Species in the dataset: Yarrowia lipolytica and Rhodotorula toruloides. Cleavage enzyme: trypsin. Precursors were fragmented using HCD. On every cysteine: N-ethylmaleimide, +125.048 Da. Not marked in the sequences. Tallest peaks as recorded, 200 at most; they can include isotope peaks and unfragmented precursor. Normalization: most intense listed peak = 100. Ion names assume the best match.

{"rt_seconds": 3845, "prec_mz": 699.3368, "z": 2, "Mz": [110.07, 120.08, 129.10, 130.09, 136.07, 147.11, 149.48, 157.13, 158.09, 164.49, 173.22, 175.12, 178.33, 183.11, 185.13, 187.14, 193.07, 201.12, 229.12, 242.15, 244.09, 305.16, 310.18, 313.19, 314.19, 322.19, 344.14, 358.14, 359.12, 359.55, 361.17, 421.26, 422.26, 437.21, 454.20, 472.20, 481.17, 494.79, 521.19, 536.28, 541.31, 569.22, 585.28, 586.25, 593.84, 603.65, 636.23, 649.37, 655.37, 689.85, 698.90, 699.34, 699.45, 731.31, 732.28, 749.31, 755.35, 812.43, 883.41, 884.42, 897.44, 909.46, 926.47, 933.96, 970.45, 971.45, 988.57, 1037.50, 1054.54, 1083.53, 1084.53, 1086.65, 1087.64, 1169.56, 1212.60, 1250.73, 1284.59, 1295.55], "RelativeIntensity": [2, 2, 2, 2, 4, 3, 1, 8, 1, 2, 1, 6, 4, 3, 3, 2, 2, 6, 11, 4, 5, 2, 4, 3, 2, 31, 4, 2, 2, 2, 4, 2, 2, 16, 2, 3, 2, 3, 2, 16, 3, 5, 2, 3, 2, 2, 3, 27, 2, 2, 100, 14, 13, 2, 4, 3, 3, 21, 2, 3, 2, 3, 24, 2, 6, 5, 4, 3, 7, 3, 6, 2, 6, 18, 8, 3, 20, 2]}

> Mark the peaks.
y1 +R = 175.12 | y2 +F = 322.19 | y3 +D = 437.21 | y4 +V = 536.28 | y5 +L = 649.37 | y6 +Y = 812.43 | y7 +N = 926.47 | y8 +Q = 1054.54 | y9 +D = 1169.56 | y9(2+) = 585.28 | y10 +D = 1284.59 | b2 +ID = 229.12 | b3 +D = 344.14 | b4 +Q = 472.20 | b5 +N = 586.25 | b6 +Y = 749.31 | y1-NH3 = 158.09 | y2-NH3 = 305.16 | y7-NH3 = 909.46 | y8-NH3 = 1037.50 | b4-H2O = 454.20 | b5-NH3 = 569.22 | b6-H2O = 731.31 | b6-NH3 = 732.28 | a2 = 201.12 | precursor(2+) = 699.34 | int. DQ = 244.09 | int. DQN = 358.14 | int. DDQ = 359.12 | Imm-F = 120.08 | Imm-Y = 136.07

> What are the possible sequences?
IDDQNYLVDFR
Certainty: secure, 99%

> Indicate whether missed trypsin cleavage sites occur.
No site was missed.

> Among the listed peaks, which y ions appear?
y1, y2, y3, y4, y5, y6, y7, y8, y9 and y10.

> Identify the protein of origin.
non-specific serine/threonine protein kinase (Rt10032_c01g0549, A0A511K866, Rhodotorula toruloides), residues 678 to 688; the same sequence is also encoded elsewhere (other genes: 2).

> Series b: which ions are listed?
b2, b3, b4, b5 and b6.